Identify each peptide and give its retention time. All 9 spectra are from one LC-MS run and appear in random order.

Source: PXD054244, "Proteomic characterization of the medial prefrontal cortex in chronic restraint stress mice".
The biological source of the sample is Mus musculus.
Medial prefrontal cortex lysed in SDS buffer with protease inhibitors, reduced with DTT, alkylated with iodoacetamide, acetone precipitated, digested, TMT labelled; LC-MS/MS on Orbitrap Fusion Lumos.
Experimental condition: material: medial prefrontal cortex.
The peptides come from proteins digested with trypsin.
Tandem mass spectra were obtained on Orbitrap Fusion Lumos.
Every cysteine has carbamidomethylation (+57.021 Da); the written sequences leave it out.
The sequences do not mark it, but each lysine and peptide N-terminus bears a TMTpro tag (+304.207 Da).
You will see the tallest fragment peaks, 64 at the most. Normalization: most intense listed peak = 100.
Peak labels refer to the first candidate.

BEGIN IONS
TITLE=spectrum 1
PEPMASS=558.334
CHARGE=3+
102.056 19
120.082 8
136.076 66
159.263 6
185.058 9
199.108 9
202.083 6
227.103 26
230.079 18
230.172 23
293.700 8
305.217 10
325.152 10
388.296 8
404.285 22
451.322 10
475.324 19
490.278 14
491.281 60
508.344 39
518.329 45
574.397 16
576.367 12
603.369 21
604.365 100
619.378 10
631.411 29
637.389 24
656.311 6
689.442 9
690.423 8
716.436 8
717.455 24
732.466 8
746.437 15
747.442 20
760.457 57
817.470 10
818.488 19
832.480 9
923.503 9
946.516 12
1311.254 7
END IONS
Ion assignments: 451.32 = y1 +K, 508.34 = y2 +G, 637.39 = y3 +E, 404.29 = b1 +V, 518.33 = b2 +N, 631.41 = b3 +L, 760.46 = b4 +E, 619.38 = y3-H2O, 732.47 = y4-H2O, 102.06 = imm E, 136.08 = imm Y, 305.22 = tag ion
ID: VNLEYLEGK
Assignment confidence: 99%
Also possible: n/a
Elution time: 44.6 minutes

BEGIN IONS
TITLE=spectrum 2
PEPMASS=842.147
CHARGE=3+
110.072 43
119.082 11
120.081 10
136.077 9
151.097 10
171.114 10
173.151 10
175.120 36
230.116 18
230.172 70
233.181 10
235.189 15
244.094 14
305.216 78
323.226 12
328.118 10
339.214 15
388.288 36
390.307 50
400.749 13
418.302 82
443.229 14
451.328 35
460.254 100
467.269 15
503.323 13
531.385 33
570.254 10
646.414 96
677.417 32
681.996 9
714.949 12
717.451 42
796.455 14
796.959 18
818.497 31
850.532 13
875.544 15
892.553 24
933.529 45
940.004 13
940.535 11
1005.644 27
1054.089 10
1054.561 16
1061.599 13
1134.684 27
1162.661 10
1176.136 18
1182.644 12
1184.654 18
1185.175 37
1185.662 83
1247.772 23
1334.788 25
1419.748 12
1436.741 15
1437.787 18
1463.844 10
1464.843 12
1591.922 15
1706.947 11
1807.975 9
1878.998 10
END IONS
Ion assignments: 175.12 = y1 +R, 460.25 = y4 +PTS, 892.55 = y5 +K, 1005.64 = y6 +L, 503.32 = y6^2, 1134.68 = y7 +E, 1247.77 = y8 +L, 1334.79 = y9 +S, 1463.84 = y10 +E, 1591.92 = y11 +Q, 796.46 = y11^2, 1706.95 = y12 +D, 1807.98 = y13 +T, 1879.00 = y14 +A, 940.00 = y14^2, 418.30 = b1 +I, 531.39 = b2 +L, 646.41 = b3 +D, 717.45 = b4 +A, 818.50 = b5 +T, 933.53 = b6 +D, 1061.60 = b7 +Q, 443.23 = y4-NH3, 875.54 = y5-NH3, 390.31 = a1, 244.09 = internal-DQ, 305.22 = tag ion, 796.96 = y11^2 isotope, 1464.84 = y10 isotope
ID: ILDATDQESLELKPTSR
Assignment confidence: 99%
Also possible: n/a
Elution time: 41.0 minutes

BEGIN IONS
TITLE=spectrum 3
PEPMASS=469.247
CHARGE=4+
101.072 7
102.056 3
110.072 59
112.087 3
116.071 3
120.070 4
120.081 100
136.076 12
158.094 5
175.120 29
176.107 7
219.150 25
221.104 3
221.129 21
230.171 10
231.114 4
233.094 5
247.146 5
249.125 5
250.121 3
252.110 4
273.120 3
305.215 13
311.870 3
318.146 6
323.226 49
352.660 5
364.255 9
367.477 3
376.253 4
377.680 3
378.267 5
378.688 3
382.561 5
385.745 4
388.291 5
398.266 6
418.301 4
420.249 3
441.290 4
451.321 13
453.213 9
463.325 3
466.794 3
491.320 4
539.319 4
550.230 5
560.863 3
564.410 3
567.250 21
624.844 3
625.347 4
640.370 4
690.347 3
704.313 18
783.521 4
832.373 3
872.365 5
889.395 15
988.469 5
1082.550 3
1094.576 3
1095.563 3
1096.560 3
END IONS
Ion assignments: 175.12 = y1 +R, 453.21 = y3 +YD, 567.25 = y4 +N, 704.31 = y5 +H, 352.66 = y5^2, 832.37 = y6 +Q, 889.40 = y7 +G, 988.47 = y8 +V, 158.09 = y1-NH3, 273.12 = y2-NH3, 550.23 = y4-NH3, 872.37 = y7-NH3, 221.13 = internal-FT-CO, 231.11 = internal-FT-H2O, 249.13 = internal-FT, 252.11 = internal-HN, 101.07 = imm Q, 110.07 = imm H, 112.09 = imm R-NH3, 120.08 = imm F, 136.08 = imm Y, 305.22 = tag ion
ID: VFTFSVGQHNYDR
Assignment confidence: 99%
Also possible: n/a
Elution time: 29.0 minutes

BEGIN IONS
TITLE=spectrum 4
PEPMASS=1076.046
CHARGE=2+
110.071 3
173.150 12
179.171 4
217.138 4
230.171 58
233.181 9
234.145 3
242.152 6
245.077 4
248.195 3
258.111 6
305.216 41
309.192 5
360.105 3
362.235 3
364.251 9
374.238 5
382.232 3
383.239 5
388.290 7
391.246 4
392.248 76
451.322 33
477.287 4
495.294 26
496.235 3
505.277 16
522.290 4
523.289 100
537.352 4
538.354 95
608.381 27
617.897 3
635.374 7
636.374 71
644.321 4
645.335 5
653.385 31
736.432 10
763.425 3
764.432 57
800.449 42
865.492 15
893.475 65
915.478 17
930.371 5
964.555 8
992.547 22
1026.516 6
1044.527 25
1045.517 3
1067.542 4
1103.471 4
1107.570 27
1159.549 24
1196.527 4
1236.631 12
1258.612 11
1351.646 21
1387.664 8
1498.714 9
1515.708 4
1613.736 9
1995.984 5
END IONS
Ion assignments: 451.32 = y1 +K, 538.35 = y2 +S, 653.39 = y3 +D, 800.45 = y4 +F, 915.48 = y5 +D, 1044.53 = y6 +E, 1159.55 = y7 +D, 1258.61 = y8 +V, 1387.66 = y9 +E, 1515.71 = y10 +Q, 392.25 = b1 +S, 523.29 = b2 +M, 636.37 = b3 +I, 764.43 = b4 +Q, 893.48 = b5 +E, 992.55 = b6 +V, 1107.57 = b7 +D, 1351.65 = b9 +ED, 1498.71 = b10 +F, 1613.74 = b11 +D, 635.37 = y3-H2O, 1026.52 = y6-H2O, 505.28 = b2-H2O, 364.25 = a1, 495.29 = a2, 608.38 = a3, 964.56 = a6, 1067.54 = p-NH3^2, 242.15 = internal-IQ, 245.08 = internal-DE, 258.11 = internal-QE, 360.11 = internal-DED, 305.22 = tag ion
ID: SMIQEVDEDFDSK
Assignment confidence: 99%
Also possible: n/a
Elution time: 48.5 minutes

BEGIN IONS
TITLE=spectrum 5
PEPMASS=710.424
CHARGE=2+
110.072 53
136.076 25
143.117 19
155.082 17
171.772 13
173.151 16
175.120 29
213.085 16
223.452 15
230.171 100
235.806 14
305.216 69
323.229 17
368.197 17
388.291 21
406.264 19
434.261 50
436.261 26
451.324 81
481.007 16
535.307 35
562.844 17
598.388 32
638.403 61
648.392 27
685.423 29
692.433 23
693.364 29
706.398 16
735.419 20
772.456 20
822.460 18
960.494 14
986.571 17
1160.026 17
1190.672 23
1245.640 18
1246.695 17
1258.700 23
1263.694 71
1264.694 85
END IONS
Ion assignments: 451.32 = y1 +K, 598.39 = y2 +F, 685.42 = y3 +S, 772.46 = y4 +S, 986.57 = y6 +TL, 434.26 = b1 +E, 535.31 = b2 +T, 648.39 = b3 +L, 735.42 = b4 +S, 822.46 = b5 +S, 406.26 = a1, 305.22 = tag ion
ID: ETLSSFK
Assignment confidence: 99%
Also possible: n/a
Elution time: 36.3 minutes

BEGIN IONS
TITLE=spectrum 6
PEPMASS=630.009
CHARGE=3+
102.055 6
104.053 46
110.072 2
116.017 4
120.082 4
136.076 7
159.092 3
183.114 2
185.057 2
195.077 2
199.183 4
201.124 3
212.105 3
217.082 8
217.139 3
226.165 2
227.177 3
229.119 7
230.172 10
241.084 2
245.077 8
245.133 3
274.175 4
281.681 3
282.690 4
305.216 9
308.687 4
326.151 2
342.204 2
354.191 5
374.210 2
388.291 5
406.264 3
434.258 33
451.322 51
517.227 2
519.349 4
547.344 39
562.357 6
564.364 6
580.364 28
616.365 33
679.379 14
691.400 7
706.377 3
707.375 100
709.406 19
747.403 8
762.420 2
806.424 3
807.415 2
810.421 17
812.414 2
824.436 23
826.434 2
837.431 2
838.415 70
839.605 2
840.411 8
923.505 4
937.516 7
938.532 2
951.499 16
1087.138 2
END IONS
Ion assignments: 451.32 = y1 +K, 226.17 = y1^2, 580.36 = y2 +E, 709.41 = y3 +E, 824.44 = y4 +D, 937.52 = y5 +L, 434.26 = b1 +E, 547.34 = b2 +L, 707.38 = b3 +C, 838.42 = b4 +M, 951.50 = b5 +L, 562.36 = y2-H2O, 281.68 = y2-H2O^2, 691.40 = y3-H2O, 806.42 = y4-H2O, 807.42 = y4-NH3, 406.26 = a1, 519.35 = a2, 679.38 = a3, 810.42 = a4, 923.51 = a5, 199.18 = internal-LL-CO, 201.12 = internal-LD-CO, 217.08 = internal-DE-CO, 217.14 = internal-ML-CO, 227.18 = internal-LL, 229.12 = internal-LD, 245.08 = internal-DE, 245.13 = internal-ML, 342.20 = internal-LLD, 102.06 = imm E, 104.05 = imm M, 305.22 = tag ion
ID: ELCMLLDEEK
Assignment confidence: 99%
Also possible: n/a
Elution time: 50.0 minutes

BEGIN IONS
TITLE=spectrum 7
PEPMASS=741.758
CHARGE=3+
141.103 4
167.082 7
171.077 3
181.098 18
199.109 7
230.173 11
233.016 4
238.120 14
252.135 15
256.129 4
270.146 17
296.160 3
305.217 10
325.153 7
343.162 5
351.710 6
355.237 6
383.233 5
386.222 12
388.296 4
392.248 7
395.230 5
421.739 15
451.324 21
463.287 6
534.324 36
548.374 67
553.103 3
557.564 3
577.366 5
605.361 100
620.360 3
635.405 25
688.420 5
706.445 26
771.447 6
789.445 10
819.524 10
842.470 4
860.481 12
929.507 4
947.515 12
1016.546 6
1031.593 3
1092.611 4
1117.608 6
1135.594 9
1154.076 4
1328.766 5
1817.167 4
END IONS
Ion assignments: 451.32 = y1 +K, 548.37 = y2 +P, 635.41 = y3 +S, 706.45 = y4 +A, 819.52 = y5 +I, 392.25 = b1 +S, 463.29 = b2 +A, 534.32 = b3 +A, 605.36 = b4 +A, 789.45 = b6 +PS, 860.48 = b7 +A, 947.52 = b8 +S, 1135.59 = b10 +ST, 842.47 = b7-H2O, 929.51 = b8-H2O, 1016.55 = b9-H2O, 577.37 = a4, 181.10 = internal-TP-H2O, 199.11 = internal-TP, 238.12 = internal-APS-H2O, 252.14 = internal-PTA-H2O, 256.13 = internal-APS, 270.15 = internal-PTA, 343.16 = internal-PSAS, 383.23 = internal-PTAI, 305.22 = tag ion
ID: SAAAPSASSTPTAIASPK
Assignment confidence: 99%
Also possible: n/a
Elution time: 28.7 minutes

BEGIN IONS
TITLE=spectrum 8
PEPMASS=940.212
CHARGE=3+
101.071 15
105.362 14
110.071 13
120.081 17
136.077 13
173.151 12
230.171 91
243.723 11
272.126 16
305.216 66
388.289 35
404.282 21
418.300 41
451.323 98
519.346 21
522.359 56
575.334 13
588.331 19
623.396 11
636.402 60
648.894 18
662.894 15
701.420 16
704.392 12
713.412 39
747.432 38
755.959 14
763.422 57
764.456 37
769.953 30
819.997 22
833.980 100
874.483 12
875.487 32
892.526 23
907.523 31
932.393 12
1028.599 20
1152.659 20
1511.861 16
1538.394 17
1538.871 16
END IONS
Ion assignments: 451.32 = y1 +K, 522.36 = y2 +A, 636.40 = y3 +N, 764.46 = y4 +Q, 892.53 = y5 +Q, 1152.66 = y7 +FL, 1028.60 = y12^2, 418.30 = b1 +L, 519.35 = b2 +T, 763.42 = b4 +ED, 662.89 = b6^2 +KE, 713.41 = b7^2 +T, 1538.87 = b8 +L, 769.95 = b8^2, 833.98 = b9^2 +Q, 907.52 = b10^2 +F, 747.43 = y4-NH3, 875.49 = y5-NH3, 704.39 = b7-H2O^2, 101.07 = imm Q, 120.08 = imm F, 305.22 = tag ion
ID: LTEDKETLQFLQQNAK
Assignment confidence: 99%
Also possible: n/a
Elution time: 44.1 minutes

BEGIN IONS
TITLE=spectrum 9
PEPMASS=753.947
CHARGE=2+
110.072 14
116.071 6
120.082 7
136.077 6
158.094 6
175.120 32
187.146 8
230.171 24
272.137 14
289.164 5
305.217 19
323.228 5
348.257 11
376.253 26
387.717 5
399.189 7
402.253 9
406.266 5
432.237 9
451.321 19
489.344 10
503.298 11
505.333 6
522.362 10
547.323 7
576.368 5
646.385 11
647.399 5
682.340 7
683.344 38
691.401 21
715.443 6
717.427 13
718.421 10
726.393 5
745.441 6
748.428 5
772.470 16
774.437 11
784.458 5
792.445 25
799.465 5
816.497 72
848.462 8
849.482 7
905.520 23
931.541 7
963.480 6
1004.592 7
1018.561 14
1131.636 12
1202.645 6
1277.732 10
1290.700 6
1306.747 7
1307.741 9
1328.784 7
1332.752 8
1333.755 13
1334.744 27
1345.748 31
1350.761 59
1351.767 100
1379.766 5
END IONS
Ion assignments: 175.12 = y1 +R, 289.16 = y2 +N, 402.25 = y3 +I, 503.30 = y4 +T, 715.44 = y6 +LV, 816.50 = y7 +T, 1018.56 = y9 +SD, 1131.64 = y10 +I, 376.25 = b1 +A, 489.34 = b2 +I, 576.37 = b3 +S, 691.40 = b4 +D, 792.45 = b5 +T, 905.52 = b6 +L, 1004.59 = b7 +V, 1332.75 = b10 +TIN, 158.09 = y1-NH3, 272.14 = y2-NH3, 799.47 = y7-NH3, 774.44 = b5-H2O, 348.26 = a1, 745.44 = p-NH3^2, 305.22 = tag ion
ID: AISDTLVTINR
Assignment confidence: 99%
Also possible: n/a
Elution time: 39.6 minutes